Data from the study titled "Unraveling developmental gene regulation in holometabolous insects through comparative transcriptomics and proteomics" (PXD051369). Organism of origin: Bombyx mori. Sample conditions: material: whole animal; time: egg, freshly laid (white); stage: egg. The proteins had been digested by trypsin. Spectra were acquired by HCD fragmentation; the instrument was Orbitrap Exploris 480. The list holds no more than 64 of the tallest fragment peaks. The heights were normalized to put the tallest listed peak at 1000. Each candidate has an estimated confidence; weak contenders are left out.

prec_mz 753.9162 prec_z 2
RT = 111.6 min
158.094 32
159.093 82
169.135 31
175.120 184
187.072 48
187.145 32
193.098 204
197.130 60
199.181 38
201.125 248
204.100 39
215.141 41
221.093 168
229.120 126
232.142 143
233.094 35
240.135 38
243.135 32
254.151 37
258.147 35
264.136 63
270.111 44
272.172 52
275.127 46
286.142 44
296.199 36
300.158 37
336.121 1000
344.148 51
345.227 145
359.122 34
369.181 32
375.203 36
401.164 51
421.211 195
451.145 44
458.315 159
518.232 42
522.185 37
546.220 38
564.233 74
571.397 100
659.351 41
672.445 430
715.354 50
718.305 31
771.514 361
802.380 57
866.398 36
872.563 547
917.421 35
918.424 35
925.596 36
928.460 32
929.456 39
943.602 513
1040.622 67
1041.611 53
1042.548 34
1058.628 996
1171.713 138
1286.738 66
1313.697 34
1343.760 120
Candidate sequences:
1. YGDIDATVTIILGR | 99%
Modifications: none
Theoretical neutral mass: 1505.8090 Da
Share of listed intensity explained: 81%
Bond coverage: 13 of 13
Protein: Hemolymph juvenile hormone binding protein (A0A8R1WFH9)
Location: 557-570
Taxon: Bombyx mori
What each peak is:
* 175.12 = y1
* 232.14 = y2
* 345.23 = y3
* 458.32 = y4
* 571.40 = y5
* 672.45 = y6
* 771.51 = y7
* 872.56 = y8
* 943.60 = y9
* 1058.63 = y10
* 1171.71 = y11
* 1286.74 = y12
* 1343.76 = y13
* 221.09 = b2
* 336.12 = b3
* 564.23 = b5
* 158.09 = y1-NH3
* 925.60 = y9-H2O
* 1040.62 = y10-H2O
* 546.22 = b5-H2O
* 718.31 = b7-H2O
* 918.42 = b9-H2O
* 193.10 = a2
* 187.07 = internal DA
* 187.15 = internal TI-CO
* 197.13 = internal TI-H2O
* 201.13 = internal TV
* 215.14 = internal TI
* 229.12 = internal DI
* 286.14 = internal GDI
* 300.16 = internal IDA
* 344.15 = internal DID